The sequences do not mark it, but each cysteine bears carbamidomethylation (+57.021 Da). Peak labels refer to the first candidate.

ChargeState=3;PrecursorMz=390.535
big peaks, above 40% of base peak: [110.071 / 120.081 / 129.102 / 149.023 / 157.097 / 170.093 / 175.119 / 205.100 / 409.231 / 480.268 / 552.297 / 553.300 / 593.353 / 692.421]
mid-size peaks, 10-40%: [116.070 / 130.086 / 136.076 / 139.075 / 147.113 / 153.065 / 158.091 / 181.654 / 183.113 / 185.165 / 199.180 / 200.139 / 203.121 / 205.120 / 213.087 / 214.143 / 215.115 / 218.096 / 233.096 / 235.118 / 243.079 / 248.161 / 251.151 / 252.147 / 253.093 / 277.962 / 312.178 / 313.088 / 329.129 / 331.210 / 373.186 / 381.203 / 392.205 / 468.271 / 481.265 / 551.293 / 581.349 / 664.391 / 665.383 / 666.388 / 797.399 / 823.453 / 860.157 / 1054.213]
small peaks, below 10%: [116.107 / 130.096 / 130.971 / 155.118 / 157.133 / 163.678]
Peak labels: y1 +R at 175.119; y2 +H at 312.178; y3 +P at 409.231; y3²⁺ at 205.120; y4 +A at 480.268; y5 +L at 593.353; y6 +V at 692.421; y1-NH3 at 158.091; y3-NH3 at 392.205; b3-H2O at 329.129; a2 at 218.096; imm(H) at 110.071
Best hit: NMTMVLAPHR, almost certain
Share of listed intensity explained: 32%
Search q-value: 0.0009
Measured neutral mass: 1168.583 Da
Residues whose order the peaks leave open: N1-M4

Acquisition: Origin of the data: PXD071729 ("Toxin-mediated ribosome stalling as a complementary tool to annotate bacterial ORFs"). The sample analysed here came from Mycobacterium tuberculosis H37Rv. Enzyme: trypsin. Spectrometer: Orbitrap Eclipse.